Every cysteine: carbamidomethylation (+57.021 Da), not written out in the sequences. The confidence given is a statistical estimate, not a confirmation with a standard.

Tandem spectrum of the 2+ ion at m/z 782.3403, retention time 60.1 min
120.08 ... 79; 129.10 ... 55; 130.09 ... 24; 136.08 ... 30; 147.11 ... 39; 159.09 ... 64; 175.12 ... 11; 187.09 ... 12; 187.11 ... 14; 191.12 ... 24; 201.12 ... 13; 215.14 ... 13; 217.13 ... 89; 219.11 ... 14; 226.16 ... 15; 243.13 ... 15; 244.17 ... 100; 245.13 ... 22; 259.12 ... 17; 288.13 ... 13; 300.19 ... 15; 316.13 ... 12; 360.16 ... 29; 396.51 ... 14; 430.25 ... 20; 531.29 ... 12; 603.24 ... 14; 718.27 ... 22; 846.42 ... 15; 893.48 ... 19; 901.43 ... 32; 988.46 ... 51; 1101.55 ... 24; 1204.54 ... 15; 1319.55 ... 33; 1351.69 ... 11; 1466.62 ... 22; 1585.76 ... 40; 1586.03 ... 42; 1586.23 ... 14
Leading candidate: PFDQDDWETWPK
How sure: very strong
Bond coverage: 9 of 11; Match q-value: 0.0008; Observed mass: 1562.666 Da; Cleavage: one end was not made by the enzyme; Residues whose order the peaks leave open: Q4-D5, W7-E8
Annotation:
y1	147.11
y2	244.17
y3	430.25
y4	531.29
y6	846.42
y9	1204.54
y10	1319.55
y11	1466.62
b2	245.13
b3	360.16
b5	603.24
b6	718.27
y1-H2O	129.10
y1-NH3	130.09
y2-H2O	226.16
a2	217.13
internal-TW	288.13
internal-WE	316.13
imm(F)	120.08
imm(W)	159.09

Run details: Sampled organism(s): Schistosoma mansoni. The sample: material: esophageal fragment; time: adult, 45 days after mouse infection. The digestion used trypsin.